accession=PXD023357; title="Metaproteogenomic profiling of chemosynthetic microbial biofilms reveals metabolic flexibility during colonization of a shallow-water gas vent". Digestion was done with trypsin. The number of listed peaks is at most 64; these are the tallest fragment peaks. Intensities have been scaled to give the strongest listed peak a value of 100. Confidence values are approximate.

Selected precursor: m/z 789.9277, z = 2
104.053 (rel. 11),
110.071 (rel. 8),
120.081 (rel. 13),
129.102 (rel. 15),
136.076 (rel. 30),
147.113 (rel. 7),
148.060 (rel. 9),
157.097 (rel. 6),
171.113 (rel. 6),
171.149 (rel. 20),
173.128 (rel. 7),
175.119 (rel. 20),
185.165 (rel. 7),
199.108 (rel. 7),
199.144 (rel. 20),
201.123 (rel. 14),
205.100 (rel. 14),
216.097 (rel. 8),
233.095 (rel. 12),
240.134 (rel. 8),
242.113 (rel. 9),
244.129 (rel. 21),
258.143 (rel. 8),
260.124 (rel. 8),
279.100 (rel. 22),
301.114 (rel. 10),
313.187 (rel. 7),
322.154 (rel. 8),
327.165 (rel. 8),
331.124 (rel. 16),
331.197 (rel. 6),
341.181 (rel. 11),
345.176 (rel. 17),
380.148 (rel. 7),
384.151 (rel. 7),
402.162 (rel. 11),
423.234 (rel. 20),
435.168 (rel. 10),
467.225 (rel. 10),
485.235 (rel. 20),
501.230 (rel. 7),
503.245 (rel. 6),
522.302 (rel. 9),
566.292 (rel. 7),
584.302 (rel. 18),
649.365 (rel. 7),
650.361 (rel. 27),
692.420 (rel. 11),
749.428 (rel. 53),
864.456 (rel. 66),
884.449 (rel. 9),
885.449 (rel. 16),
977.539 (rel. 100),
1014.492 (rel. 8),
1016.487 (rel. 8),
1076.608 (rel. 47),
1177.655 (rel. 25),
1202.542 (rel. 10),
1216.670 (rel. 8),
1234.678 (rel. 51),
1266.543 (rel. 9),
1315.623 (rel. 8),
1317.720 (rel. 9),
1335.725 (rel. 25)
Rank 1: GMRGTVIDVQVFTR
Confidence: 0.99
Monoisotopic mass: 1577.8348 Da | Precursor error: +3.8 ppm | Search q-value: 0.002 | Specificity: one end was not made by the enzyme | Stretches of unproven order: G1-R3, F12-T13
Fragment annotation: 175.119 y1; 423.234 y3; 522.302 y4; 650.361 y5; 749.428 y6; 864.456 y7; 977.539 y8; 1076.608 y9; 1177.655 y10; 1234.678 y11; 1216.670 y11-H2O; 173.128 int. TV-CO; 201.123 int. TV; 240.134 int. GTV-H2O; 258.143 int. GTV; 104.053 imm. M; 120.081 imm. F